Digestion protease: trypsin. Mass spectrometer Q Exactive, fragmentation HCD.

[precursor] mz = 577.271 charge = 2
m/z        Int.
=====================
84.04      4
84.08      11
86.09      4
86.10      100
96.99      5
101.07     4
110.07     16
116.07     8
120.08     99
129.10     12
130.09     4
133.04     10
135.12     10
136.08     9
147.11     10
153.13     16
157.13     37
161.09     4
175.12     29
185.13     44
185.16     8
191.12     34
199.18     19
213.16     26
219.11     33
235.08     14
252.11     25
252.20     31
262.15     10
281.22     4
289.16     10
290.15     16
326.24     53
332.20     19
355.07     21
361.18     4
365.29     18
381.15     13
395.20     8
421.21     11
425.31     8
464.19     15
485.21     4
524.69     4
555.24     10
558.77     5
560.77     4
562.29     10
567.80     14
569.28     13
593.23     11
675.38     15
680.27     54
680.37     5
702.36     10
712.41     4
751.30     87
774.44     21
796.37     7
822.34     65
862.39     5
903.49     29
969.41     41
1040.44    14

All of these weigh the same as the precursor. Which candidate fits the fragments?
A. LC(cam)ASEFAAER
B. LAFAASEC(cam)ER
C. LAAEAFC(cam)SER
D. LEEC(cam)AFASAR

Answer B: LAFAASEC(cam)ER.

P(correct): 99%
Fragment assignments:
84.04 E-18 immonium
86.10 L/I immonium
120.08 F immonium
133.04 C(cam) immonium
157.13 a2
175.12 y1
185.13 b2
191.12 int(AF-28)
219.11 int(AF)
290.15 int(AFA)
332.20 b3
464.19 y3
485.21 y8^2+
593.23 y4
680.27 y5
751.30 y6
822.34 y7
969.41 y8
1040.44 y9